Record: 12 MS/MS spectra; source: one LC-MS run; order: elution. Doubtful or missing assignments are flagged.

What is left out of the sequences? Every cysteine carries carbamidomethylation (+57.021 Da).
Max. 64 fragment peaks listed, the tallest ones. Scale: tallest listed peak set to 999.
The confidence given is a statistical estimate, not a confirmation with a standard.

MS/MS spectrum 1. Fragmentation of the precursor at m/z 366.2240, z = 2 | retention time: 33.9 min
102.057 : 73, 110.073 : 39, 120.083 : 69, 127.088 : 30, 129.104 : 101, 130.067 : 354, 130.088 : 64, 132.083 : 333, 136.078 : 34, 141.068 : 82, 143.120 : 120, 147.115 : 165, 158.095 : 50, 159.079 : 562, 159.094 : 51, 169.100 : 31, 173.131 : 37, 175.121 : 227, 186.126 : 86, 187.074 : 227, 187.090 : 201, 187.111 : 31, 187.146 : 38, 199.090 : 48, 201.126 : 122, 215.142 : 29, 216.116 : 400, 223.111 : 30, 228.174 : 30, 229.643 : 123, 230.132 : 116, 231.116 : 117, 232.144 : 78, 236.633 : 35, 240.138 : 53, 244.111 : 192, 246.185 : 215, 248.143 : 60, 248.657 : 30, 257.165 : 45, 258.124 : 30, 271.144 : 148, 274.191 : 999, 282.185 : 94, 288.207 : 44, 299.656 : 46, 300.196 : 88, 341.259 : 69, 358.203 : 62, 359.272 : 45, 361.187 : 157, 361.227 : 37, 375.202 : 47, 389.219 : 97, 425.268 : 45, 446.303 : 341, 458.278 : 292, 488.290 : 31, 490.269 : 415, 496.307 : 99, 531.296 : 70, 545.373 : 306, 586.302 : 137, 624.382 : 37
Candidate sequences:
1) DAVSIVK (secure, 99%)
Chemical formula: C32H58N8O11; Measured neutral mass: 730.433 Da
Fragment assignments: a2 159.079 | y4 446.303 | y5 545.373 | b2 187.074 | y2 246.185 | y1 147.115 | y1-18 129.104 | y6-17^2+ 300.196 | y1-17 130.088 | y3 359.272 | y2-18 228.174 | y4-17^2+ 215.142
Probable co-eluting peptide: KLVPEGIEGR (3+), giving y1 175.121 | y2 232.144 | b3 341.259 | y3 361.187 | y5 531.296 | b6 624.382

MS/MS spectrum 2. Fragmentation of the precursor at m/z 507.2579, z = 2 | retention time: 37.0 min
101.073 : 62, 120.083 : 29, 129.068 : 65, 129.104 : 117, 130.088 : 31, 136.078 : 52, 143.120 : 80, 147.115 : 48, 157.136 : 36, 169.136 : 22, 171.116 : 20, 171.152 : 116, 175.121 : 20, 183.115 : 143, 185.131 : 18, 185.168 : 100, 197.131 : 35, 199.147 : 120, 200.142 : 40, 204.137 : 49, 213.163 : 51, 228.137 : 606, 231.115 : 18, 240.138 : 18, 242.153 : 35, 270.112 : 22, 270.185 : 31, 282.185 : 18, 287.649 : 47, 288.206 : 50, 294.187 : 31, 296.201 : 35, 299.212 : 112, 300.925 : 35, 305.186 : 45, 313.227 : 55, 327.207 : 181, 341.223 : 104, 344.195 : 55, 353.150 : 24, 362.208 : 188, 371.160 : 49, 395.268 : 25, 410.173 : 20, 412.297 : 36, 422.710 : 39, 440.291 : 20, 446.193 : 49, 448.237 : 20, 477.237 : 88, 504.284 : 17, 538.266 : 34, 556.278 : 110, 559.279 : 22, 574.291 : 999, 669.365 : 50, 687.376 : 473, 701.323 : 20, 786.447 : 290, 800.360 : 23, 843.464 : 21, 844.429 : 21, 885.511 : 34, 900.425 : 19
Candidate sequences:
1) LAQYEDFK (probable, 90%)
Chemical formula: C47H68N10O15; Species: Brochothrix thermosphacta; Measured neutral mass: 1012.501 Da
Fragment assignments: y1-18 129.104 | imm Q 101.073 | imm Y 136.078 | y1 147.115 | a2 157.136 | y4 538.266 | y2 294.187 | y1-17 130.088 | imm F 120.083 | y5 701.323 | y7 900.425 | b2 185.131

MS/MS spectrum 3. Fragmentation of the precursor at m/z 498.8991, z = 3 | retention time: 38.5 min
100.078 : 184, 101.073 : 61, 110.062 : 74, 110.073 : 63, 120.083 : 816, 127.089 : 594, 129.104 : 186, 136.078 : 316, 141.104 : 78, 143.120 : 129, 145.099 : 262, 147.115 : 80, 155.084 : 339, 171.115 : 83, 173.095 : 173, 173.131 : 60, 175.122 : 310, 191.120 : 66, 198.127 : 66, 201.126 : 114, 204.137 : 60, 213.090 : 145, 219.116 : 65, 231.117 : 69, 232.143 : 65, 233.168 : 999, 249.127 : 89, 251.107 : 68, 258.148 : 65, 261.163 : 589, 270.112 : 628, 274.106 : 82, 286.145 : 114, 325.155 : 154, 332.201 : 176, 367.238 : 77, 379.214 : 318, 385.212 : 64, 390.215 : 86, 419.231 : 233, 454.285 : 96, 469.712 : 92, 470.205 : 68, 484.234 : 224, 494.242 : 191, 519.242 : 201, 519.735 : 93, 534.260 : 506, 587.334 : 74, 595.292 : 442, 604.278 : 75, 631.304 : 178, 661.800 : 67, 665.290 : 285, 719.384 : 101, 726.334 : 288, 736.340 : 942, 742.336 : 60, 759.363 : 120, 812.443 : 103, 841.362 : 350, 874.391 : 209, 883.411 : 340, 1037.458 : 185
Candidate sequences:
1) ATDGLYDQFGHDR (secure, 99%)
Chemical formula: C64H91N19O23; Species: Brochothrix thermosphacta; Measured neutral mass: 1493.675 Da
Fragment assignments: imm F 120.083 | b3-18 270.112 | b2-18 155.084 | imm Y 136.078 | y1 175.122 | a2 145.099 | y4 484.234 | y7 874.391 | y8 1037.458 | y5 631.304 | b2 173.095 | y6 759.363 | int. DGL 286.145 | int. TDG 274.106 | y11^2+ 661.800 | imm H 110.073 | imm Q 101.073 | y6-17 742.336
Probable co-eluting peptide: GPDMTDFGR (2+), giving y2 232.143 | y3 379.214 | y4 494.242 | y5 595.292 | y6 726.334 | y7 841.362

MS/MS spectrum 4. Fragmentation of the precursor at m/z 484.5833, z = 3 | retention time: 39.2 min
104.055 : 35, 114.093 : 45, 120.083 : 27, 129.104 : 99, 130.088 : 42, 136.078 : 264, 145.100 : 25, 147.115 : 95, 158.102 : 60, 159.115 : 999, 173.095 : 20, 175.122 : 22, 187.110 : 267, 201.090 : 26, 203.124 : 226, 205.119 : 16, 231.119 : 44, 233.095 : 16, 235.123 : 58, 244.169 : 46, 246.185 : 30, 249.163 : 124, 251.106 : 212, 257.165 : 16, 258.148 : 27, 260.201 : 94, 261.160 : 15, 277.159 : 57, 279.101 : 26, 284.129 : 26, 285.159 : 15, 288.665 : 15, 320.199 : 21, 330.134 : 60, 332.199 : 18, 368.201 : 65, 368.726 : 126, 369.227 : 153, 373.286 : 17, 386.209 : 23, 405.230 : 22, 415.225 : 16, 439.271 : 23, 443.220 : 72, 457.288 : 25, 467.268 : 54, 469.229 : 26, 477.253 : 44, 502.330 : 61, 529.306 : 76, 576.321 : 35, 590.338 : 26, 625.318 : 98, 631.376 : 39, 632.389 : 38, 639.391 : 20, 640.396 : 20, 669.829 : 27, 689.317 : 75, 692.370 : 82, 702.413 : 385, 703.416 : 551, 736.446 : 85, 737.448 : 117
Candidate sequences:
1) LPGDKDYSPFAGGK (probable, 90%)
Chemical formula: C66H98N16O21; Measured neutral mass: 1450.728 Da
Fragment assignments: y2-17 187.110 | imm Y 136.078 | y1-18 129.104 | y1 147.115 | y1-17 130.088 | y6 576.321 | y13^2+ 669.829 | imm F 120.083 | y4 332.199 | y6^2+ 288.665 | y3 261.160

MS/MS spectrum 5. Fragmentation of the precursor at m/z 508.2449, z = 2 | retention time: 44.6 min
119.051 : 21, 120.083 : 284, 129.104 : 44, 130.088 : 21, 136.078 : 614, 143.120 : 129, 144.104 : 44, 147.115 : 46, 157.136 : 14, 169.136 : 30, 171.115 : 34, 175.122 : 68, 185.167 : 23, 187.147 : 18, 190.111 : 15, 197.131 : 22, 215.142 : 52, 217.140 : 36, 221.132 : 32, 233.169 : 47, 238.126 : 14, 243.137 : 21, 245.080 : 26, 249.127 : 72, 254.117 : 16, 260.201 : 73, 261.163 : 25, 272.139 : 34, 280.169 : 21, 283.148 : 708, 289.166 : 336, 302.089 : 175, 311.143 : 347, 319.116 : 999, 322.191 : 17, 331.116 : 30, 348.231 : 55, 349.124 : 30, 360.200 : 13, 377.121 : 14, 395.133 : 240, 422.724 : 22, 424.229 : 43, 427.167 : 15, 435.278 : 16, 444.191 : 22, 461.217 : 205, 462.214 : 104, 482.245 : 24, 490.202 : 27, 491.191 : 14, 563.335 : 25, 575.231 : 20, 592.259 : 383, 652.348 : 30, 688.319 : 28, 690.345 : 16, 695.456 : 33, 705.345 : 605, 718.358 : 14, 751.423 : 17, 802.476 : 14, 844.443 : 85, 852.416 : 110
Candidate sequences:
1) YFLMGDNR (secure, 99%)
Chemical formula: C45H66N12O13S; Species: Brochothrix thermosphacta; Measured neutral mass: 1014.475 Da
Fragment assignments: a2 283.148 | imm Y 136.078 | y6 705.345 | y5 592.259 | b2 311.143 | y2 289.166 | imm F 120.083 | y4 461.217 | y7 852.416 | y1 175.122 | int. FL-28 233.169 | b3 424.229 | y2-17 272.139 | y6-17 688.319 | int. FL 261.163 | y4-17 444.191 | y5-17 575.231

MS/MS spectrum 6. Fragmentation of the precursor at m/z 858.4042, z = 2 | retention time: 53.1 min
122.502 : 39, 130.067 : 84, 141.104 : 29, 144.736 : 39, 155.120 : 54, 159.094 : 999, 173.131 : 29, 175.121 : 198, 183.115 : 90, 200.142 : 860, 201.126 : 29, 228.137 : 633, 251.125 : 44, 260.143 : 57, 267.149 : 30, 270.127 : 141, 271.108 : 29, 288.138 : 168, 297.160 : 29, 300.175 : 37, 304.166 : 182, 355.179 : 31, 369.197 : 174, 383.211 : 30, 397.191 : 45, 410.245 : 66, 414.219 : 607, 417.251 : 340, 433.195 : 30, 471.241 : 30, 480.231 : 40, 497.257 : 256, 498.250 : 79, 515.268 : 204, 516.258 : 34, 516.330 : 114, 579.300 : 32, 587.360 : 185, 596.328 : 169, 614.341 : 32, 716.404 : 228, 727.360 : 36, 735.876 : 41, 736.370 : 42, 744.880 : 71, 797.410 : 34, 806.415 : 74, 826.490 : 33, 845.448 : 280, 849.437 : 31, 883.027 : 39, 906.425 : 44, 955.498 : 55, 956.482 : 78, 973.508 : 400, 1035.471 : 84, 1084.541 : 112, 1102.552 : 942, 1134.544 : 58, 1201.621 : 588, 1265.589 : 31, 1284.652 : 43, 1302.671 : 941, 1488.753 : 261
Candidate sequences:
1) MFTAMVESVDDDVTR (probable, 90%)
Chemical formula: C71H114N18O27S2; Species: Brochothrix thermosphacta; Measured neutral mass: 1714.794 Da
Fragment assignments: y1 175.121 | y9 1035.471 | y10 1134.544 | y8 906.425 | a2 251.125 | y11 1265.589 | b4-18 433.195
Probable co-eluting peptide: NLWTVEQEEAVIER (2+), giving b2 228.137 | y2 304.166 | b3 414.219 | y3 417.251 | b4 515.268 | y5 587.360 | b5 614.341 | y6 716.404 | y7 845.448 | y8 973.508 | y9 1102.552 | y10 1201.621 | y11 1302.671 | y12 1488.753

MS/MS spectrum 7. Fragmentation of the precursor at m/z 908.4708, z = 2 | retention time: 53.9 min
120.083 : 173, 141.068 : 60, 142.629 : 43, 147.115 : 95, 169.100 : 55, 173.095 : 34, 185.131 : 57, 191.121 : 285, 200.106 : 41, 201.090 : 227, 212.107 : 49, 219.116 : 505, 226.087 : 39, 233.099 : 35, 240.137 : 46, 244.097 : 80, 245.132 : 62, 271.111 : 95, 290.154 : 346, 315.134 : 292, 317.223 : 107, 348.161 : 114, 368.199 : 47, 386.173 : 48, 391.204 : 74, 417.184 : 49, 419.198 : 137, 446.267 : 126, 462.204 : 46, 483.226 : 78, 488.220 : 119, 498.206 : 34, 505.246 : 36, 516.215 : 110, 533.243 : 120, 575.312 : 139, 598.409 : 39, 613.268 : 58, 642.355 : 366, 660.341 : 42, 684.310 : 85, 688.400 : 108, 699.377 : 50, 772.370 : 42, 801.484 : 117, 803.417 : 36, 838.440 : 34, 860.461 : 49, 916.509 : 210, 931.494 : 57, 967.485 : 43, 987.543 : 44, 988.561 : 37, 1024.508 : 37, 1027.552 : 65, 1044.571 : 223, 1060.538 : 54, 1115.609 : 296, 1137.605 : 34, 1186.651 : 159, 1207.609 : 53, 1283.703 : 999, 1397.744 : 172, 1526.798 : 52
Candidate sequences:
1) AFAENPAAQDLLEEGIK (secure, 99%)
Chemical formula: C80H126N20O28; Species: Brochothrix thermosphacta; Measured neutral mass: 1814.927 Da
Fragment assignments: y12 1283.703 | b2 219.116 | y12^2+ 642.355 | b3 290.154 | y10 1115.609 | int. AEN 315.134 | a2 191.121 | int. AE 201.090 | y9 1044.571 | y8 916.509 | imm F 120.083 | y13 1397.744 | y11 1186.651 | y5 575.312 | b4 419.198 | y4 446.267 | b5 533.243 | y7 801.484 | int. FAE 348.161 | b5-17 516.215 | y6 688.400 | y3 317.223 | y1 147.115 | b7-17 684.310 | int. EN 244.097 | int. PAAQD 483.226 | a4 391.204 | y9-17 1027.552 | b6-17 613.268 | int. PA 169.100 | y14 1526.798 | y13^2+ 699.377 | int. NP 212.107 | int. AAQD 386.173 | int. PAAQ 368.199 | int. PAA 240.137 | int. FAEN 462.204 | b8 772.370 | int. AQ 200.106 | int. EN-18 226.087 | a5 505.246 | int. AE-28 173.095
Probable co-eluting peptide: EMSDFFEATVANGAEAK (2+), giving y7 660.341 | y9 860.461 | y10 931.494 | y11 1060.538 | y12 1207.609

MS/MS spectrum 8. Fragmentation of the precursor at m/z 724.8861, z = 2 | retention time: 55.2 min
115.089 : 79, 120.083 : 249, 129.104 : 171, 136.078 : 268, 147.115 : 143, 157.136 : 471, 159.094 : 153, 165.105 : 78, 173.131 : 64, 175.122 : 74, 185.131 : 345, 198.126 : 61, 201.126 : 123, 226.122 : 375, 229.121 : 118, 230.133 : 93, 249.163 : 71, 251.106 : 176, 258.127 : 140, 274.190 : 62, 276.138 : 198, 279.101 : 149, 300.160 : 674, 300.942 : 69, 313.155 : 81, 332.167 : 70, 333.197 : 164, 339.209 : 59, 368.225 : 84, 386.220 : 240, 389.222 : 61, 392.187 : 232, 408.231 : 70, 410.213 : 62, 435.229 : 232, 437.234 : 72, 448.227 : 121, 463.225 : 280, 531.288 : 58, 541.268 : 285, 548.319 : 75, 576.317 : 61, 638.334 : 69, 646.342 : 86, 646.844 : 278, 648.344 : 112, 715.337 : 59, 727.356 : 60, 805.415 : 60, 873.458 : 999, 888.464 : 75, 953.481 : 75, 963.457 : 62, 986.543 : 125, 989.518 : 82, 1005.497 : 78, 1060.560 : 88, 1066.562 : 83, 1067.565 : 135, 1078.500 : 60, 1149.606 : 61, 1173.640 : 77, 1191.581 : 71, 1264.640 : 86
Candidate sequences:
1) ALDYLPQSIDWK (secure, 99%)
Chemical formula: C68H101N15O20; Species: Brochothrix thermosphacta; Measured neutral mass: 1447.758 Da
Fragment assignments: y7 873.458 | b3 300.160 | a2 157.136 | int. PQ 226.122 | b2 185.131 | int. PQSID 541.268 | b4 463.225 | imm Y 136.078 | int. LDY 392.187 | a4 435.229 | int. DY-28 251.106 | y1-18 129.104 | y2 333.197 | imm W 159.094 | int. DY 279.101 | y1 147.115 | y8 986.543 | int. SI 201.126 | y3 448.227 | int. LD 229.121 | y5 648.344 | y10 1264.640 | int. PQS 313.155 | a5 548.319 | b8 888.464 | y7^2+ 437.234 | int. SI-28 173.131 | y9 1149.606 | b5 576.317 | int. PQ-28 198.126 | int. PQSIDW 727.356 | int. LPQ 339.209

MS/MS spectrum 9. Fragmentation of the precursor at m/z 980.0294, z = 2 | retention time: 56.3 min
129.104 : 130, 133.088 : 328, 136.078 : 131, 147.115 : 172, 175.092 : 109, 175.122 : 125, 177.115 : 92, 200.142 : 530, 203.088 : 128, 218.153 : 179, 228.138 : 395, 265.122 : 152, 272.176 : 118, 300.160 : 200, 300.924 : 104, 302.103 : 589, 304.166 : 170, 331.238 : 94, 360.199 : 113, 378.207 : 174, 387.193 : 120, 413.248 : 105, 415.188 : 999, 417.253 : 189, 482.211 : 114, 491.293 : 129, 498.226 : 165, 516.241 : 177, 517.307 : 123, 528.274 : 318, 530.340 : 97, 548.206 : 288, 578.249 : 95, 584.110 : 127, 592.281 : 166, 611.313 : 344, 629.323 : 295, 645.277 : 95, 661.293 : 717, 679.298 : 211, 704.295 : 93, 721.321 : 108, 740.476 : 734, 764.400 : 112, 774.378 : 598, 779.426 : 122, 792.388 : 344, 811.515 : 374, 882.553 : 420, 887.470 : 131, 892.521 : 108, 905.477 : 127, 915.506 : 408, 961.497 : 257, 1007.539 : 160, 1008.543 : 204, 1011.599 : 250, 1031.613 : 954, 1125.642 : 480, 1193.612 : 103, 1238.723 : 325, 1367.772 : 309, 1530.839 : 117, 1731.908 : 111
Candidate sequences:
1) NISNYELNEAAPLLIER (secure, 99%)
Chemical formula: C86H139N23O29; Measured neutral mass: 1958.044 Da
Fragment assignments: y6 740.476 | a2 200.142 | y10 1125.642 | y8 882.553 | b2 228.138 | y7 811.515 | y11 1238.723 | y12 1367.772 | y9 1011.599 | y3 417.253 | y2 304.166 | b5 592.281 | imm Y 136.078 | y1 175.122 | y13 1530.839 | y15 1731.908 | b6 721.321 | y4 530.340 | b6-17 704.295

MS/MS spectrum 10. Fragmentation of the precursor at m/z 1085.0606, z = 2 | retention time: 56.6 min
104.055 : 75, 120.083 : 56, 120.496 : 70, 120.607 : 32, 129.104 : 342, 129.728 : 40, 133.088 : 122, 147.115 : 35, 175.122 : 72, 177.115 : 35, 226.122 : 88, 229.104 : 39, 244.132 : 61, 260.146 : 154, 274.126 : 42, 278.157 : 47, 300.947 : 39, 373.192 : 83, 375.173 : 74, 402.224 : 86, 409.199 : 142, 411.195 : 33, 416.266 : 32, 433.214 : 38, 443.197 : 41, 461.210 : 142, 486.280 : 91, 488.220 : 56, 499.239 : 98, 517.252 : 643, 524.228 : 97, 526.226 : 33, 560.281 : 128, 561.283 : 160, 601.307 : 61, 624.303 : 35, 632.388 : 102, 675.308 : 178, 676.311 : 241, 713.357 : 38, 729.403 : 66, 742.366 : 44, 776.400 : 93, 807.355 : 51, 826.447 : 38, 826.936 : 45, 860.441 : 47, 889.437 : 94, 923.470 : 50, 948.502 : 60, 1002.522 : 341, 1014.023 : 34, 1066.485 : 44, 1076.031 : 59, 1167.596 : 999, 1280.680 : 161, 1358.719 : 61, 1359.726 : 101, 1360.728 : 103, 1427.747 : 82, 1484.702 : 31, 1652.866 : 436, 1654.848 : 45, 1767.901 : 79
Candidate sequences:
1) AAMKDPQFIPFFGSSELQR (secure, 99%)
Chemical formula: C99H149N25O28S; Species: Brochothrix thermosphacta; Measured neutral mass: 2168.107 Da
Fragment assignments: y10 1167.596 | b5 517.252 | y14 1652.866 | b9 1002.522 | y11 1280.680 | int. MK 260.146 | b5-18 499.239 | b8 889.437 | y7 776.400 | int. PQFI 486.280 | int. PQ 226.122 | b4 402.224 | int. PQF 373.192 | y12 1427.747 | y15 1767.901 | imm M 104.055 | int. MKD 375.173 | y1 175.122 | int. KD 244.132 | y16^2+ 948.502 | imm F 120.083 | int. DPQF 488.220 | y8 923.470 | y14^2+ 826.936 | b7 742.366 | b3 274.126 | y17^2+ 1014.023 | y3 416.266

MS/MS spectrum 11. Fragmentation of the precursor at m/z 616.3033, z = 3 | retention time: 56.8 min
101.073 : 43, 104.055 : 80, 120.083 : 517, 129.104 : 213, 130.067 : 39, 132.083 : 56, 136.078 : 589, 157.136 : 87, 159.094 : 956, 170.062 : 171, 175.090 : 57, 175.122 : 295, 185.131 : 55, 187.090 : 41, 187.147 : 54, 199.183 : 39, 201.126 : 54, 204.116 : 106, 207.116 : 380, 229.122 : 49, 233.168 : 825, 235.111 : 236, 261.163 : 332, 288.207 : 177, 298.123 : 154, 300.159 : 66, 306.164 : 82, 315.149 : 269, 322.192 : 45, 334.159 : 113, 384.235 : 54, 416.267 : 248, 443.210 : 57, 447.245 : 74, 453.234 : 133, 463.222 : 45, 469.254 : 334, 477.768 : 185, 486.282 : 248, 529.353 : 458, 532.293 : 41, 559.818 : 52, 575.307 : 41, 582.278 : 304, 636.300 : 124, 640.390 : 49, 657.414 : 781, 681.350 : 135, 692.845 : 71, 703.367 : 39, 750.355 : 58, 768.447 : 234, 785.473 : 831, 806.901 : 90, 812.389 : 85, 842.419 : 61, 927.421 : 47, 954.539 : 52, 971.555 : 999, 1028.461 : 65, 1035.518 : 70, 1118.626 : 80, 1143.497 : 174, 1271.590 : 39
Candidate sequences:
1) YALDIKDTDMVEMFR (secure, 99%)
Chemical formula: C81H127N19O26S2; Species: Brochothrix thermosphacta; Measured neutral mass: 1845.888 Da
Fragment assignments: imm Y 136.078 | imm F 120.083 | a2 207.116 | y4 582.278 | y1 175.122 | b2 235.111 | y9 1143.497 | y5 681.350 | y3 453.234 | y10^2+ 636.300 | y13^2+ 806.901 | y6 812.389 | imm M 104.055 | y11^2+ 692.845 | b9 1035.518 | int. ALD 300.159 | y8 1028.461 | y14^2+ 842.419 | y12^2+ 750.355 | y7 927.421 | b4 463.222 | y2 322.192 | y10 1271.590

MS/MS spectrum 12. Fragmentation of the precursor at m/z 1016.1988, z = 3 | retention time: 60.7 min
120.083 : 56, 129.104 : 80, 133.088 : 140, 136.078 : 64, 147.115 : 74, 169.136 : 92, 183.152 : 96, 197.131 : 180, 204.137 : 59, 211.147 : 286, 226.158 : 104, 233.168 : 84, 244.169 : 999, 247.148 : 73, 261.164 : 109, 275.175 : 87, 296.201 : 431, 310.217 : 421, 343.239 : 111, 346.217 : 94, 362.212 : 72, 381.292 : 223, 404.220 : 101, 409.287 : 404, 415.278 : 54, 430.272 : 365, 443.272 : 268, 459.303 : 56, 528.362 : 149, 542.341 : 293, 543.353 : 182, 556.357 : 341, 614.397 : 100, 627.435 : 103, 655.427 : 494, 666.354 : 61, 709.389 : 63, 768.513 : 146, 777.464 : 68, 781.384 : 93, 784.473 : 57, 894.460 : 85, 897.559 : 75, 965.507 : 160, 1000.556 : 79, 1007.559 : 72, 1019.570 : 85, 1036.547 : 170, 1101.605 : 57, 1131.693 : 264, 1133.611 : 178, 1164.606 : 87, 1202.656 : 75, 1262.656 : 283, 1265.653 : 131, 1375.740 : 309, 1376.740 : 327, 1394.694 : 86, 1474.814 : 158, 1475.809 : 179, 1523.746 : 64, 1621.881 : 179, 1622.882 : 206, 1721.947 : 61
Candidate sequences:
1) AAQENIDYNKVDGVVEVTTGNLLEGIER (uncertain, 60%)
2) none of these (uncertain, 40%)
Measured neutral mass: 3045.575 Da
Fragment assignments: y9 1000.556 | y11 1202.656 | imm Y 136.078 | y10 1101.605

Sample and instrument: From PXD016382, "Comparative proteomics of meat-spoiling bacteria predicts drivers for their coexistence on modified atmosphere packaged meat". Conditions of this sample: material: bacterial cells; medium: meat simulation medium; time: exponential growth phase. The digesting enzyme was trypsin. The peptide ions were fragmented by HCD; the mass spectrometer was Q Exactive HF-X.